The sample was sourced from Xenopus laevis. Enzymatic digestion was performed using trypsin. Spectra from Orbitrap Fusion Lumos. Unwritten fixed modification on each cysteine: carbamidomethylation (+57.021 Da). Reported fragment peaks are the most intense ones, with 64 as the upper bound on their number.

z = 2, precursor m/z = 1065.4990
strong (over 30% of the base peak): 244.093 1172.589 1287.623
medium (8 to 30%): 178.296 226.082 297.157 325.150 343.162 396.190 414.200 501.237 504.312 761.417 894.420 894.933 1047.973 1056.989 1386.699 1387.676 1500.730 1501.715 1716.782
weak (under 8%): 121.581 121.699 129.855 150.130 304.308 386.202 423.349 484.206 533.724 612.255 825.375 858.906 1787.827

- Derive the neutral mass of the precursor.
  Using (m/z − 1.00728) × 2, the mass is 2128.983 Da.

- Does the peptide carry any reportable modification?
  No reportable modification.

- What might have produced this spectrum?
  ENVASENVDPNAEQETQKK
Confidence: 0.99
Other possibilities: none in contention

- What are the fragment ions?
  - 504.312: y4
- 761.417: y6 +QE
- 1172.589: y10
- 1287.623: y11 +D
- 1386.699: y12 +V
- 1500.730: y13 +N
- 1716.782: y15 +SE
- 858.906: y15²⁺
- 1787.827: y16 +A
- 894.420: y16²⁺
- 244.093: b2 +EN
- 343.162: b3 +V
- 414.200: b4 +A
- 501.237: b5 +S
- 226.082: b2-H2O
- 325.150: b3-H2O
- 396.190: b4-H2O
- 484.206: b5-NH3
- 612.255: b6-H2O
- 825.375: b8-H2O
- 386.202: a4
- 1056.989: p-NH3²⁺

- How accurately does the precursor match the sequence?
  Compared with the calculated m/z (1065.5009), the error amounts to -1.8 ppm.

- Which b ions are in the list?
  b2, b3, b4 and b5.

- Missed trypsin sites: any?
  1; cleavage was missed after K18.

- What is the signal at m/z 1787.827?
  The peak at m/z 1787.827 belongs to y16, i.e. the last 16 residues (ASENVDPNAEQETQKK), charge 1+.